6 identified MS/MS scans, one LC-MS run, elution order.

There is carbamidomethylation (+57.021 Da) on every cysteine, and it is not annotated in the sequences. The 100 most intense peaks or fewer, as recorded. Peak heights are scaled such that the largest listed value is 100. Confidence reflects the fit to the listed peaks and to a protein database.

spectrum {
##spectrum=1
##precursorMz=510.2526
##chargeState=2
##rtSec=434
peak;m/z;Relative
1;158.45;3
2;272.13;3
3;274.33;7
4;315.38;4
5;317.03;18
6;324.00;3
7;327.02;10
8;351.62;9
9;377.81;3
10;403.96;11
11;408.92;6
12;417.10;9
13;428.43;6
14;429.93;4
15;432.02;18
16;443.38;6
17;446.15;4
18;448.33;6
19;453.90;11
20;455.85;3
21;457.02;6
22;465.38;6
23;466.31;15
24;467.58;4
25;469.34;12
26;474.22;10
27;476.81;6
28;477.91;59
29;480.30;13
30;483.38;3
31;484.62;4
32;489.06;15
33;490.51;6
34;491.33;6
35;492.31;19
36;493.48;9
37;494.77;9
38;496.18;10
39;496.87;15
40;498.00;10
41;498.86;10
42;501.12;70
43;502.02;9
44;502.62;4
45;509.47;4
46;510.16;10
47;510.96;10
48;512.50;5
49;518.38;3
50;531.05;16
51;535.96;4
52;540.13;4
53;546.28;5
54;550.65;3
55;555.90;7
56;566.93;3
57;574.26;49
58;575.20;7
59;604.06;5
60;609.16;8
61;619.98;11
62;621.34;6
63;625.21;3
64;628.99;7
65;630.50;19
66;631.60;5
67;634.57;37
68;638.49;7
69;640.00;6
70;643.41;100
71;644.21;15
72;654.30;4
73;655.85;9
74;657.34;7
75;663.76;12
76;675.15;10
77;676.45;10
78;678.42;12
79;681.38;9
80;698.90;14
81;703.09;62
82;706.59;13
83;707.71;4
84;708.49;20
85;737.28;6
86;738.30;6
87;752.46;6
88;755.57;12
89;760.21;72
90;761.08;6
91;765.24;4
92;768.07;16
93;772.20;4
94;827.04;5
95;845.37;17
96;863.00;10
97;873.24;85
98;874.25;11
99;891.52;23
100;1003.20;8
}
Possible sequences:
* RCQEEGIK: 0.95
Taxon: Trichococcus patagoniensis; Residues whose order the peaks leave open: C2-E4, E5-G6
Assignments:
ion	m/z
b2 or y3	317.03
a3	417.10
y7^2+	432.02
y4	446.15
prec-18^2+	501.12
b4	574.26
y6 or b5	703.09
b6	760.21
b6 isotope	761.08
b7	873.24
b7 isotope	874.25

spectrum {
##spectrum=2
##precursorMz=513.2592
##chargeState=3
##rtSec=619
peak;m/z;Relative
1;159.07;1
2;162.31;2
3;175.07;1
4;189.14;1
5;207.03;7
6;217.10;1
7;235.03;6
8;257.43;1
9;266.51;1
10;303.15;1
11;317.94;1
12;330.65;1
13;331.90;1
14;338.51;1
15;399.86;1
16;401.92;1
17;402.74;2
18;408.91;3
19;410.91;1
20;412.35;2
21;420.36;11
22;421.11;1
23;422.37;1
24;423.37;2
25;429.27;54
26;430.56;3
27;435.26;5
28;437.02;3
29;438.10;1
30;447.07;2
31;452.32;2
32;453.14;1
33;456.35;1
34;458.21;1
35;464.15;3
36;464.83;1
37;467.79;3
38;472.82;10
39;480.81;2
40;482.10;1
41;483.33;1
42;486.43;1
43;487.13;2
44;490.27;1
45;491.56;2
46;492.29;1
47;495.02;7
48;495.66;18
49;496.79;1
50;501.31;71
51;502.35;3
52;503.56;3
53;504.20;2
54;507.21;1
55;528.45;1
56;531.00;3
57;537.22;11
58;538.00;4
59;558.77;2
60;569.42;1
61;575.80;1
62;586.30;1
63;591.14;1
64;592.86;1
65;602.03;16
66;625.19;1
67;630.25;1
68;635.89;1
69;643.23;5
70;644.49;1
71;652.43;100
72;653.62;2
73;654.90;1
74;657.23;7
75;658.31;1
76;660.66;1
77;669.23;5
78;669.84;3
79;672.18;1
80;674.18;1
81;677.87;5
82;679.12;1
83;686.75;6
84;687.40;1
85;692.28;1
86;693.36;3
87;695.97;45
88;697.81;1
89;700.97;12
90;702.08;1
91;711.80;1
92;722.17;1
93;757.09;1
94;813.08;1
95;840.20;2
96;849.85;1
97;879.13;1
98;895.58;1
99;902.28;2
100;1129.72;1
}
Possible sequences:
* FSTEEQREEVKR: 0.99
Taxon: Trichococcus patagoniensis; Residues whose order the peaks leave open: R7-R12
Assignments:
ion	m/z
a2	207.03
b2	235.03
y6^2+	408.91
y10-18^3+	429.27
b4-18	447.07
y7^2+	472.82
b8-18^2+ or b8-17^2+	495.66
y8^2+	537.22
y9^2+	602.03
y10^2+	652.43
y11^2+	695.97

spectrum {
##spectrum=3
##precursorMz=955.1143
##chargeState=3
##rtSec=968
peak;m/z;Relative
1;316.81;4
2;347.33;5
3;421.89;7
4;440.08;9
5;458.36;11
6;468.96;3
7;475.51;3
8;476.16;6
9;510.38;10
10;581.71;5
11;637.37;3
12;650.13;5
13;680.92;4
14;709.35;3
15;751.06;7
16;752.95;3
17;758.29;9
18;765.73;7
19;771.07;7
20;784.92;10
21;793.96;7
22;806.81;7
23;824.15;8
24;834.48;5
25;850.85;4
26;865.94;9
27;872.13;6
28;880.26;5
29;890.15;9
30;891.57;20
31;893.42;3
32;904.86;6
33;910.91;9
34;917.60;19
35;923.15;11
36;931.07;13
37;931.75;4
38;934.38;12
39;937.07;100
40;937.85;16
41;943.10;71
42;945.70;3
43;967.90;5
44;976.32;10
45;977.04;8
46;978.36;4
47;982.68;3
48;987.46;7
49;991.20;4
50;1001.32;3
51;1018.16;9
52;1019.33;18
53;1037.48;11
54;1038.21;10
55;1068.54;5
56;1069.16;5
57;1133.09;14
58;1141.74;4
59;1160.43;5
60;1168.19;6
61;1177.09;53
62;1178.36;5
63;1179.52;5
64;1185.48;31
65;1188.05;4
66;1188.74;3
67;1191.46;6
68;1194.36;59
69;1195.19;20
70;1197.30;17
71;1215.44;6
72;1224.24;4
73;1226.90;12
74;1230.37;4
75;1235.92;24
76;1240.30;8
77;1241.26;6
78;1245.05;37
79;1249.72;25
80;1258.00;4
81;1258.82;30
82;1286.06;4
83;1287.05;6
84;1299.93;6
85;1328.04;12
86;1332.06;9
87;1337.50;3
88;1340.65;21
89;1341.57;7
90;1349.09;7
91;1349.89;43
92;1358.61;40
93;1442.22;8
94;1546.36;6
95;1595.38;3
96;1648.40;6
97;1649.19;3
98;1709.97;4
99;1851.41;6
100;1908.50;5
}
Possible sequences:
* ATTTTPDTTENGSSSNTGQTTTQAYTVK: 0.99
Taxon: Trichococcus patagoniensis; Residues whose order the peaks leave open: A1-T4, P6-T8, G12-T17, G18-Q19, T21-Q23, T26-V27
Assignments:
ion	m/z
b5	476.16
b8-18	771.07
y15-18^2+	784.92
y17^2+	865.94
b9-18	872.13
b9	890.15
b19-18^2+ or b19-17^2+	917.60
y18^2+	923.15
b20^2+	977.04
y19^2+	987.46
b21-18^2+	1018.16
b10	1019.33
y20^2+	1038.21
b11 or b23-18^2+	1133.09
b23^2+	1141.74
b24^2+	1177.09
y23-18^2+	1185.48
y23^2+	1194.36
y11	1197.30
y24-18^2+	1235.92
y24^2+	1245.05
b25-18^2+	1249.72
b25^2+	1258.82
b27-18^2+	1349.89
b27^2+	1358.61
b19	1851.41

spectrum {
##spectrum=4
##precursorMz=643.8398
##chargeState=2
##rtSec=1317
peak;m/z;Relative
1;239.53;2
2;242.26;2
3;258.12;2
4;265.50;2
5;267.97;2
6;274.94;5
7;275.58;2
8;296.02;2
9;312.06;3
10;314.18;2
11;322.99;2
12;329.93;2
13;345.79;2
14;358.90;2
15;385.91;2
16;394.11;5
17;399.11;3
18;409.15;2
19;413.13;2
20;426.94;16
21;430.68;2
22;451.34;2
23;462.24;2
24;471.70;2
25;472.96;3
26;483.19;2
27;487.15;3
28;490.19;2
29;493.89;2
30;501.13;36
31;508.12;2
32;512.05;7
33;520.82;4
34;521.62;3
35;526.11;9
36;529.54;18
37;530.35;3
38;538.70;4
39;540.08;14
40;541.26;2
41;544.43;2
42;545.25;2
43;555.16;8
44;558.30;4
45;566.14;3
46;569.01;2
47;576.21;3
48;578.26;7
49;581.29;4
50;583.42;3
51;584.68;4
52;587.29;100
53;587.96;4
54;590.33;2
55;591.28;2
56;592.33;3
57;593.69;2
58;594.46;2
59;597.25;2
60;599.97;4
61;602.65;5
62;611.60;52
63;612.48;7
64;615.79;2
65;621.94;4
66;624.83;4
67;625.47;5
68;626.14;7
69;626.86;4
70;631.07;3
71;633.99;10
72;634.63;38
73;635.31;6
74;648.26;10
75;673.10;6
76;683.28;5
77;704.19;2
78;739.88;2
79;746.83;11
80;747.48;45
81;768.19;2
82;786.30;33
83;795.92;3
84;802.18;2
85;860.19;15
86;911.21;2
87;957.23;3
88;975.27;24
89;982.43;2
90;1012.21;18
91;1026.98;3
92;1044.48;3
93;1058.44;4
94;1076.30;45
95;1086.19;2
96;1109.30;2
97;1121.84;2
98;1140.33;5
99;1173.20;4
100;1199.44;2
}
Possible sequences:
* IPTDIVM(ox)PEQK: 0.99
Taxon: Trichococcus patagoniensis; Residues whose order the peaks leave open: P8-E9
Assignments:
ion	m/z
y2	274.94
b3	312.06
y3-18	385.91
a4	399.11
b4	426.94
y4	501.13
y9-18^2+	529.54
b5	540.08
b5 isotope	541.26
y10^2+	587.29
y5-17	631.07
prec-18^2+	634.63
y5	648.26
y6	747.48
b7-18	768.19
b7	786.30
y7	860.19
y8-18	957.23
y8	975.27
b9	1012.21
y9	1076.30
b10	1140.33

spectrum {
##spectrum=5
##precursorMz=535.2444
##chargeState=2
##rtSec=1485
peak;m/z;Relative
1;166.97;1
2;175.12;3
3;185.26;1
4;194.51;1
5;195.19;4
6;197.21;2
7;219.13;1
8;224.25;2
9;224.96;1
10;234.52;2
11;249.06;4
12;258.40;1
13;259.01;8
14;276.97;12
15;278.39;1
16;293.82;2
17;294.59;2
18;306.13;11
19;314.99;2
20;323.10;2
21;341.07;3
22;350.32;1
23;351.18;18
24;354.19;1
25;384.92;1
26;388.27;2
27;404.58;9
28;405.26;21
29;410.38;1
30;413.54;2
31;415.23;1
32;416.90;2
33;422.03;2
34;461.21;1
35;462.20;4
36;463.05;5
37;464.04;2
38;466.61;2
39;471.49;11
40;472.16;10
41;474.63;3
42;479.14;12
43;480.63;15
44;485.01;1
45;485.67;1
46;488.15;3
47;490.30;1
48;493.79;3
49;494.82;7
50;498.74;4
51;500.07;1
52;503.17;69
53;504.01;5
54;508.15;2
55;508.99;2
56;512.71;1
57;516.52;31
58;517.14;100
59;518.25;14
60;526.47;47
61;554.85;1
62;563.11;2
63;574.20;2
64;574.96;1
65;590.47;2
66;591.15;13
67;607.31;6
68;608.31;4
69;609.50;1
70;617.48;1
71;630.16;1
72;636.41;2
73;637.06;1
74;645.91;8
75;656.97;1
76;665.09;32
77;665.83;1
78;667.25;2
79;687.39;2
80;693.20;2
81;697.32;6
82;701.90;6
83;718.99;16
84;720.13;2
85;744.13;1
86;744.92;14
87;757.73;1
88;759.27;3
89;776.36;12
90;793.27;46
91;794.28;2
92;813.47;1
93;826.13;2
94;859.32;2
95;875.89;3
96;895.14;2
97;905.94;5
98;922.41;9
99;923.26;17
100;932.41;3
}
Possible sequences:
* M(ox)EQWQGFK: 0.99
Taxon: Trichococcus patagoniensis; Residues whose order the peaks leave open: G6-F7
Assignments:
ion	m/z
a2	249.06
b2-18	259.01
b2	276.97
y3	351.18
b3	405.26
y4	479.14
prec-18^2+	526.47
b4	591.15
y5	665.09
b5	718.99
b5 isotope	720.13
b6-17	759.27
b6 or y6-17	776.36
y6	793.27
y6 isotope	794.28
y7	922.41
b7	923.26

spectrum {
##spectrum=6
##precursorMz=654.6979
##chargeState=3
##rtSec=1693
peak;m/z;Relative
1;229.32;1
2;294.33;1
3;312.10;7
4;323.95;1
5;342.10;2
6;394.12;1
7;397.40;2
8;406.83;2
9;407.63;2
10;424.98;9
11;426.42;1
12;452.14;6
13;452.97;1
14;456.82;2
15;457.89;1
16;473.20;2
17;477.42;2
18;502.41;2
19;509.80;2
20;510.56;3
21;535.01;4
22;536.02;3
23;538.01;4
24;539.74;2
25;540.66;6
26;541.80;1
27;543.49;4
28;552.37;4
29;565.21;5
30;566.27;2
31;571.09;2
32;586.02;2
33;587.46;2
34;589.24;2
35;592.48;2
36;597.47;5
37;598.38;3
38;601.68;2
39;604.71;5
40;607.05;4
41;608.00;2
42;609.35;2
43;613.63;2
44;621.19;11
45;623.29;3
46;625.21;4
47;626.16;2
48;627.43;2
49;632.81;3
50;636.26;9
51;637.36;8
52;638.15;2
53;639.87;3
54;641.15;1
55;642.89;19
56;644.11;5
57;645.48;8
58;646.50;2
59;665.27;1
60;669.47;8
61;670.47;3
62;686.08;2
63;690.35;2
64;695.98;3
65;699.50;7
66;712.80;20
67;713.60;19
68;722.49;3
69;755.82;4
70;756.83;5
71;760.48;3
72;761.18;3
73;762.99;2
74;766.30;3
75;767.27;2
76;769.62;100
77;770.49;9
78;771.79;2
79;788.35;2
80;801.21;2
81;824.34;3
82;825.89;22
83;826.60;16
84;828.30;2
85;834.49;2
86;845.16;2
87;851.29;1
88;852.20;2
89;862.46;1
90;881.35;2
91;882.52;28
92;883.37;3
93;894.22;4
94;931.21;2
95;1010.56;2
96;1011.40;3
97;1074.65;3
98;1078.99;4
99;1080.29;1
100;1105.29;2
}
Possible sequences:
* TPLIISGQAEKSTALYNR: 0.99
Taxon: Trichococcus patagoniensis; Residues whose order the peaks leave open: G7-E10, S12-T13, Y16-R18
Assignments:
ion	m/z
b3	312.10
y3	452.14
y3 isotope	452.97
y4	565.21
y4 isotope	566.27
y17^3+	621.19
b6	625.21
b6 isotope	626.16
y5	636.26
y12^2+	669.47
y13^2+	712.80
b15^2+	755.82
y14^2+	769.62
y7	824.34
y15^2+	825.89
y16^2+	882.52
b10	1010.56

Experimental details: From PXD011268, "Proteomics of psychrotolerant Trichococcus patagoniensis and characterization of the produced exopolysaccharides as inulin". The sample was taken from Trichococcus patagoniensis. Proteins were proteolysed with trypsin. Recorded with CID fragmentation (instrument: LTQ Orbitrap). Low-resolution MS/MS; allow 0.5 m/z on fragment masses.